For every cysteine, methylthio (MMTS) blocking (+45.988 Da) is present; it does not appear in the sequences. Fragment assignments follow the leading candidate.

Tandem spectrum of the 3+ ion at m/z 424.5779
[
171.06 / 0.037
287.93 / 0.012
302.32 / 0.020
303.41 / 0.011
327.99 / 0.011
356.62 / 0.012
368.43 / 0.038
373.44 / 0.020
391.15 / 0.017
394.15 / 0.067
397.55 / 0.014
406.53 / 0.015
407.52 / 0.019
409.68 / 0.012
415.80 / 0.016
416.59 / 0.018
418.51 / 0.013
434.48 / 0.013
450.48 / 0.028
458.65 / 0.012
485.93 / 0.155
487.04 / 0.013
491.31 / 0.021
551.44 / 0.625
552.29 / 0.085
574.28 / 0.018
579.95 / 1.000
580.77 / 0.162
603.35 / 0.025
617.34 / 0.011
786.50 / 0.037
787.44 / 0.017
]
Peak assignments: 579.95 y10 2+, 551.44 y9 2+, 485.93 y8 2+, 394.15 y6 2+, 171.06 b2, 786.50 y6, 450.48 y7 2+, 787.44 y6 isotope
ID: LGMAIPDKWIK
Probability: 99%
Modified residues: none
Calculated mass: 1270.7108 Da
Share of listed intensity explained: 76%
Neutral mass: 1270.712 Da

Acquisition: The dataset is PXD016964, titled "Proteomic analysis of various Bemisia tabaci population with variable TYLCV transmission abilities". Species: Bemisia tabaci. Experimental condition: material: whole adult insects; medium: cotton seedlings. enzyme=trypsin. The experiment used LTQ Orbitrap Velos as its mass spectrometer. Fragment m/z values are accurate only to about 0.5.